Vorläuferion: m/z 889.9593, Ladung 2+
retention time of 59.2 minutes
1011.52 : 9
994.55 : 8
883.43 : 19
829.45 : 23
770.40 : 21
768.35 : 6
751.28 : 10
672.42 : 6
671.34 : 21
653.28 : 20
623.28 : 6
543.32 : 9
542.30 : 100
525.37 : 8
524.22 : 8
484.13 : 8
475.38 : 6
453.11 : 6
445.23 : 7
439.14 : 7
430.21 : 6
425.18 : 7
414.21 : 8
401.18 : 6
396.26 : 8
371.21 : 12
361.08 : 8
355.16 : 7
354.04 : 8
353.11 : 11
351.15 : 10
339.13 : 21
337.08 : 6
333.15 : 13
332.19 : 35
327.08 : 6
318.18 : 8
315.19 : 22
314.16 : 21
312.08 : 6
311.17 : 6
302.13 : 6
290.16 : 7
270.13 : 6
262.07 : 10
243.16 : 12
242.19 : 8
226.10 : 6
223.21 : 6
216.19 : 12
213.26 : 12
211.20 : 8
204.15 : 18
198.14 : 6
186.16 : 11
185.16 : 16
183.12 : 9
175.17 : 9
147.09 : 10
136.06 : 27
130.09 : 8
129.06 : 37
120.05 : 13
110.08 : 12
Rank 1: AGSYFNQQIVEPIQGK
Assignment confidence: 99%
Not ruled out: none in contention
Mods: none | Formula: C80H123N21O25 | Calculated monoisotopic mass: 1777.8999 Da | Error: +2.3 ppm | Matched intensity: 59% | Bond coverage: 11 of 15 | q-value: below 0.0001 | Order not fixed by the main ion series: A1-G2, Y4-Q7
Marked peaks:
* 542.30 = y_5
* 129.06 = b_2
* 332.19 = y_3
* 136.06 = Imm-Y
* 315.19 = y_3-NH3
* 770.40 = y_7
* 671.34 = y_6
* 314.16 = y_3-H2O
* 653.28 = y_6-H2O
* 883.43 = y_8
* 204.15 = y_2
* 120.05 = Imm-F
* 216.19 = b_3
* 751.28 = b_7-NH3
* 147.09 = y_1
* 351.15 = a_4
* 1011.52 = y_9
* 543.32 = y_5 M+1
* 525.37 = y_5-NH3
* 994.55 = y_9-NH3
* 361.08 = b_4-H2O
* 524.22 = y_5-H2O
* 445.23 = y_4
* 768.35 = b_7
* 198.14 = b_3-H2O
* 623.28 = b_6-NH3
* 672.42 = y_6 M+1

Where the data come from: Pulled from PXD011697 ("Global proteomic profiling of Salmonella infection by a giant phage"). Sample source (organism): Salmonella phage SPN3US. Conditions of this sample: material: cells; medium: M9CA medium with glucose. Digestion of the proteins employed trypsin. Note that the instrument was Orbitrap Fusion Lumos. Fragments were measured at unit resolution, so match them within 0.5 m/z.